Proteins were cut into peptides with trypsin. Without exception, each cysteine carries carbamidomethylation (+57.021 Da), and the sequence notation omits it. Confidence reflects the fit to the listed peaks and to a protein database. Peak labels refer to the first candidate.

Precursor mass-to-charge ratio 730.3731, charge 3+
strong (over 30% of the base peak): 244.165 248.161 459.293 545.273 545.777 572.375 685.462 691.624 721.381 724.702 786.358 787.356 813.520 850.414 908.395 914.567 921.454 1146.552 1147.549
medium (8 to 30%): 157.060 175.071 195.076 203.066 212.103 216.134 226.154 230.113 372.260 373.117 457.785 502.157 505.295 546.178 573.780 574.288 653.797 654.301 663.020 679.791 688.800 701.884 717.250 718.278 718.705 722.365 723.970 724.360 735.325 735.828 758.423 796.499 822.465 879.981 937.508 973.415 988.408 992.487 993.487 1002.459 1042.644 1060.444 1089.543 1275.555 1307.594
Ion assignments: {"y2 +PK": 244.165, "y3 +K": 372.260, "y4 +S": 459.293, "y5 +I": 572.375, "y6 +I": 685.462, "y7 +Q": 813.520, "y8 +T": 914.567, "y8++": 457.785, "y13++": 701.884, "y14++ +I": 758.423, "y15++ +K": 822.465, "y16++ +D": 879.981, "y18+++ +NN": 663.020, "b2 +SD": 203.066, "b5 +NND": 546.178, "b7 +KI": 787.356, "b9 +GE": 973.415, "b10 +S": 1060.444, "b12 +SQ": 1275.555, "b13++ +T": 688.800, "y2-H2O": 226.154, "y7-NH3": 796.499, "b13-H2O++": 679.791, "a2": 175.071, "parent-H2O+++": 724.360, "parent-NH3+++": 724.702, "internal-SK": 216.134, "internal-QT": 230.113}
Proposed peptide: SDNNDKIGESSQTQIISKPK
Estimated probability: 0.99
Mods: none; Elemental formula: C90H153N27O36; Theoretical neutral mass: 2188.0972 Da; Mass error: +0.1 ppm; Bond coverage: 14 of 19; Precursor neutral mass: 2188.097 Da; Order not fixed by the main ion series: S1-D2, G8-E9, S11-Q12, P19-K20
Probably co-isolated: NPCDETYCGPAAESEKETK [z=3] - b2 212.103, y2 248.161, y4 505.295, b6 717.250, y7 850.414, y8 921.454, y9 992.487, y10 1089.543